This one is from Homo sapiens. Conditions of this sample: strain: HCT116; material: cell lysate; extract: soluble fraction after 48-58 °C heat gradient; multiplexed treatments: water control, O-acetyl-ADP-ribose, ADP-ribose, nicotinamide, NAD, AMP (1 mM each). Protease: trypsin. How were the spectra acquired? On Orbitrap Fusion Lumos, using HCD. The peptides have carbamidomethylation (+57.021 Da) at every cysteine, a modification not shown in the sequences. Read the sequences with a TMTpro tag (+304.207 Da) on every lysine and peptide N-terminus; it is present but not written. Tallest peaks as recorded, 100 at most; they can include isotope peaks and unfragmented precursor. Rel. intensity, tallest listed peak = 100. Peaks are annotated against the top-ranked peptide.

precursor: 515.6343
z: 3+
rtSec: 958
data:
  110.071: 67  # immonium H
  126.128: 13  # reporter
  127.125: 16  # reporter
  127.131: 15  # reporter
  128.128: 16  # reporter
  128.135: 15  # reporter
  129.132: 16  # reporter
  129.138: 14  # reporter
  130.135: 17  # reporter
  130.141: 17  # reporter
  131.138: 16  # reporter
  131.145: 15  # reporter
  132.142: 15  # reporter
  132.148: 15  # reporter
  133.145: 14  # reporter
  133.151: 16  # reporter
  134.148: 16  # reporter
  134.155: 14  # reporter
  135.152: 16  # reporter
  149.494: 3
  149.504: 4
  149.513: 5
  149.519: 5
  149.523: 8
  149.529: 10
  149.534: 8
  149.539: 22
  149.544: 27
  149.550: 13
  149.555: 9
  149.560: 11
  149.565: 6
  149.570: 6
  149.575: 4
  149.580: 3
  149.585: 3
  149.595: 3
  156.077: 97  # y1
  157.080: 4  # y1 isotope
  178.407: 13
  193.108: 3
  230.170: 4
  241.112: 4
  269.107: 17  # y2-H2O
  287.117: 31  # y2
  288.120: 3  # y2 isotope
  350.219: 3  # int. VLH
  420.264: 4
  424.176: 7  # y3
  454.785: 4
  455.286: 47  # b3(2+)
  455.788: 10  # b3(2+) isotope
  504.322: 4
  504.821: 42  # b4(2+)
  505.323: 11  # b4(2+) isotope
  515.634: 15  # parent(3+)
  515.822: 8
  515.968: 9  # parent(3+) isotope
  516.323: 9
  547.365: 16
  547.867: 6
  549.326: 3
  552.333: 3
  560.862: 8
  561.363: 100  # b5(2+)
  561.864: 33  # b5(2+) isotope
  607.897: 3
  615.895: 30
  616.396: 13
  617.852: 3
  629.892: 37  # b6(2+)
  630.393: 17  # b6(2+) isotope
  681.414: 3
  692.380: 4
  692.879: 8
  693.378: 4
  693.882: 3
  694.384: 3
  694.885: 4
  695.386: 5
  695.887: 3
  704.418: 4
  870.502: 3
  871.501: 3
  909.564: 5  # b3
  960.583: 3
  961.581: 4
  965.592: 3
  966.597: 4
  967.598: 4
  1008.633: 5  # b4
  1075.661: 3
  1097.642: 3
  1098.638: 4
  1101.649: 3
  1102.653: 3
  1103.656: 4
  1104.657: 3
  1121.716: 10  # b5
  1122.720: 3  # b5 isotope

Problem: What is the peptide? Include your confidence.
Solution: KGDVLHMH
How sure: 0.99
Runners-up: none close